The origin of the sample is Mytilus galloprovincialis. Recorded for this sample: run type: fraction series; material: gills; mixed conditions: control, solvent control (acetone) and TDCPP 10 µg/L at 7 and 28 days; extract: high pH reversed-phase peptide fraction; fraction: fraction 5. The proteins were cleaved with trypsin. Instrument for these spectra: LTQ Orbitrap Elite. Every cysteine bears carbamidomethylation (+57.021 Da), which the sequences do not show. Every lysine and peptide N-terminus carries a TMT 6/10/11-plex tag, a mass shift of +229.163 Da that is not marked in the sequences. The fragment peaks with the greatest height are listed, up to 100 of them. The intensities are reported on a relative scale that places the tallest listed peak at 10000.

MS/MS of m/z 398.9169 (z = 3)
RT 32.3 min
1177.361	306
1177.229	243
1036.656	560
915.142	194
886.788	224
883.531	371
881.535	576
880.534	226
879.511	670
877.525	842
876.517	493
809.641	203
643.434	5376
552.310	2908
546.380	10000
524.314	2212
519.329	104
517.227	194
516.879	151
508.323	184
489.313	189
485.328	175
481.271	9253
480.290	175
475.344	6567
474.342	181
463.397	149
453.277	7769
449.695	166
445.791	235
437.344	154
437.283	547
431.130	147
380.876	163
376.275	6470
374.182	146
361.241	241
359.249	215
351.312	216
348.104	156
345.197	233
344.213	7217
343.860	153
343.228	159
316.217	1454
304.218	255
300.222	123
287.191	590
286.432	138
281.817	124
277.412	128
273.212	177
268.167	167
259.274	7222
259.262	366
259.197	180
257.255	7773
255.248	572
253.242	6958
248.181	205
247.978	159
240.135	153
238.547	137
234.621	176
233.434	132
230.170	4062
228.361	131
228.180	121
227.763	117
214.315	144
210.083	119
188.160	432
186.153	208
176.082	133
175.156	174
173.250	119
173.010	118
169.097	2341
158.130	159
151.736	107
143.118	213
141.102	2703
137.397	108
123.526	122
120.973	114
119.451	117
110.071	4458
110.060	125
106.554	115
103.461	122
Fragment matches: y1 +K at 376.275; y2 +V at 475.344; y3 +A at 546.380; y4 +P at 643.434; b1 +G at 287.191; b2 +G at 344.213; b3 +H at 481.271; b4 +A at 552.310; y1-NH3 at 359.249; a1 at 259.197; a2 at 316.217; a3 at 453.277; a4 at 524.314; int. AP-CO at 141.102; int. AP at 169.097; int. APA at 240.135; int. PAV at 268.167; H immonium at 110.071; intact tag at 230.170
ID: GGHAPAVK 0.99
Modified residues: only the fixed ones; Precursor mass error: +0.2 ppm; Matched intensity: 67%; Bond coverage: 7 of 7; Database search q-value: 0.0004; Species: Mytilus galloprovincialis; Neutral mass: 1193.729 Da